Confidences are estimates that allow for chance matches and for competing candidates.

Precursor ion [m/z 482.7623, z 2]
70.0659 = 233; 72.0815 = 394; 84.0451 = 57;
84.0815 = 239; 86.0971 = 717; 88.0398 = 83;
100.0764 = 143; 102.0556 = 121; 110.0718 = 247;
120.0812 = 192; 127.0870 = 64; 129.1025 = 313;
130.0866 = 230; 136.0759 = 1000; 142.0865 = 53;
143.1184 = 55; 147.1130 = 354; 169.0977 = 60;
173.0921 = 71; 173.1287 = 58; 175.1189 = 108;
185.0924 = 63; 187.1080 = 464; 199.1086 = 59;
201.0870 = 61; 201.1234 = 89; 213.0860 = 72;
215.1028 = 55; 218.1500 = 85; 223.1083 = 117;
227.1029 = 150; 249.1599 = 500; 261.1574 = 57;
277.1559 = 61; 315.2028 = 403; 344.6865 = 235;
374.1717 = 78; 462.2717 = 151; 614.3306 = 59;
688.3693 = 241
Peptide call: YLPEFPAK, 98%
Chemical formula: C48H69N9O12; Calculated monoisotopic mass: 963.5066 Da; Bonds covered: 5 of 7; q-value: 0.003; Organism: Caenorhabditis elegans; Residues the ladder does not order: Y1-L2, P3-E4
Labelled peaks: imm. P at 70.0659 | imm. E-H2O at 84.0451 | imm. K-NH3 at 84.0815 | imm. L/I at 86.0971 | imm. E at 102.0556 | imm. F at 120.0812 | y1-H2O+ at 129.1025 | y1-NH3+ at 130.0866 | imm. Y at 136.0759 | y1+ at 147.1130 | internal-PA at 169.0977 | internal-PE-CO at 199.1086 | y2-NH3+ at 201.1234 | y2+ at 218.1500 | internal-PE at 227.1029 | a2+ at 249.1599 | b2+ at 277.1559 | y3+ at 315.2028 | y6++ at 344.6865 | internal-PEF at 374.1717 | y4+ at 462.2717 | y6+ at 688.3693

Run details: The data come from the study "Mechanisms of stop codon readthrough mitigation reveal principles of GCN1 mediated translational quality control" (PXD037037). Species in the dataset: Caenorhabditis elegans and Homo sapiens. Proteins were proteolysed with trypsin. For these measurements the instrument was Q Exactive HF and fragmentation was done by HCD.